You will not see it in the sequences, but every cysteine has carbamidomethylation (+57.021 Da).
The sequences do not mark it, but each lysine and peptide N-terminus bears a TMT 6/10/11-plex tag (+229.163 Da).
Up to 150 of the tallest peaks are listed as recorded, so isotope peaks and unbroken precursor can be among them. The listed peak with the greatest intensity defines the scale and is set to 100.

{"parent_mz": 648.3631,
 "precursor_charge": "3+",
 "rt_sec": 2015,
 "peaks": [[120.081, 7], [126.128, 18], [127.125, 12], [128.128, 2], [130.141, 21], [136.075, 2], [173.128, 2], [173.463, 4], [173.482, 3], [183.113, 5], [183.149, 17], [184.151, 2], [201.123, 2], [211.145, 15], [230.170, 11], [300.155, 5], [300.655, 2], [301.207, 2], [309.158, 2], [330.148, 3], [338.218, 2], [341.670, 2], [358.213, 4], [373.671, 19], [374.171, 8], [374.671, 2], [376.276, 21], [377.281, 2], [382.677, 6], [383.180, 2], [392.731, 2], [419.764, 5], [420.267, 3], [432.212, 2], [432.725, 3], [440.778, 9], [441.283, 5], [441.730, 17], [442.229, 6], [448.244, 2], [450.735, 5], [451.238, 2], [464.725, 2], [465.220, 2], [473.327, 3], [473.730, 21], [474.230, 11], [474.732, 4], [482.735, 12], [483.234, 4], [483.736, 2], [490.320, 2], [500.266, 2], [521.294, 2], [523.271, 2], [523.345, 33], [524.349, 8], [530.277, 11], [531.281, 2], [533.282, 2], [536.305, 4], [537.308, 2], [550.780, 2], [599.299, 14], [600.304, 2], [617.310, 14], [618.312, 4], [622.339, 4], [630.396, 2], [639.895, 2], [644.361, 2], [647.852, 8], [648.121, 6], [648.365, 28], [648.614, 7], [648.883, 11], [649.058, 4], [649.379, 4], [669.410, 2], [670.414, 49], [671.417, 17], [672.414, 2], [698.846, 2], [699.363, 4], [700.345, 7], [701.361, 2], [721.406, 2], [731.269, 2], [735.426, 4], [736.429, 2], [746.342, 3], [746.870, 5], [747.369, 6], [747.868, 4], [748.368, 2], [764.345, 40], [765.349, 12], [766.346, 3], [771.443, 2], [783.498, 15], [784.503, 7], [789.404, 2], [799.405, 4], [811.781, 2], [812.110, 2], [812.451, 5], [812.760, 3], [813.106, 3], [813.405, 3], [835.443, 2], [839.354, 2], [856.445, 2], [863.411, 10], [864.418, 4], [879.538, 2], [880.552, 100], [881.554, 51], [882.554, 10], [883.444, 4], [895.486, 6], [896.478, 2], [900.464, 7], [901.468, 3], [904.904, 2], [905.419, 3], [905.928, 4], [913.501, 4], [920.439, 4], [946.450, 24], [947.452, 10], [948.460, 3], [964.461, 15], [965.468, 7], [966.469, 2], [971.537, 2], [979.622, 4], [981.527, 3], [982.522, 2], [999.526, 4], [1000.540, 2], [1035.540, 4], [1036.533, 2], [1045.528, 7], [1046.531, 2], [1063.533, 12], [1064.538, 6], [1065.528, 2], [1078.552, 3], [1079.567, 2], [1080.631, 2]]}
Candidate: ANDSM[Oxidation]VTVPLFFK
P(correct): 0.99
Chemical formula: C84[13C]8H145N17[15N]2O24S | Monoisotopic mass: 1942.0640 Da | Precursor error: +1.8 ppm | Backbone bonds with an ion: 11 of 12 | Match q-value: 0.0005 | Source protein: Flagellar associated protein (CHLRE_02g077800v5, A0A2K3E0C1) | Protein positions: 663-675 | Order taken from the database: N2-D3
Ion assignments:
880.55,y5
881.55,y5 isotope
670.41,y3
764.35,b5
523.35,y2
648.37,prec(3+)
946.45,b7-H2O
130.14,reporter ion
376.28,y1
126.13,reporter ion
671.42,y3 isotope
183.15,internal PL-CO
211.15,internal PL
783.50,y4
964.46,b7
617.31,b4
599.30,b4-H2O
1063.53,b8
127.13,reporter ion
765.35,b5 isotope
230.17,cleaved tag
530.28,b3
947.45,b7-H2O isotope
882.55,y5 2nd isotope
863.41,b6
440.78,y5(2+)
524.35,y2 isotope
120.08,Imm-F
1045.53,b8-H2O
784.50,y4 isotope
965.47,b7 isotope
900.46,b7-CH4SO
700.35,b5-CH4SO
1064.54,b8 isotope
441.28,y5(2+) isotope
183.11,internal VT-H2O
979.62,y6
358.21,internal PLF
864.42,b6 isotope
999.53,b8-CH4SO
1035.54,a8
618.31,b4 isotope
746.34,b5-H2O
948.46,b7-H2O 2nd isotope
766.35,b5 2nd isotope
901.47,b7-CH4SO isotope
600.30,b4-H2O isotope
966.47,b7 2nd isotope
201.12,internal VT
531.28,b3 isotope
1046.53,b8-H2O isotope
377.28,y1 isotope
173.13,internal VT-CO
184.15,internal PL-CO isotope
301.21,b1
128.13,reporter ion

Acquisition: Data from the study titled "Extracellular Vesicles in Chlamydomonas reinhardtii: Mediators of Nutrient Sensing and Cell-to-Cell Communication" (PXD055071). Organism of origin: Chlamydomonas reinhardtii. The sample: material: extracellular vesicles from culture medium. Digestion enzyme: trypsin. Mass spectrometer: Orbitrap Fusion. Fragmentation method: HCD.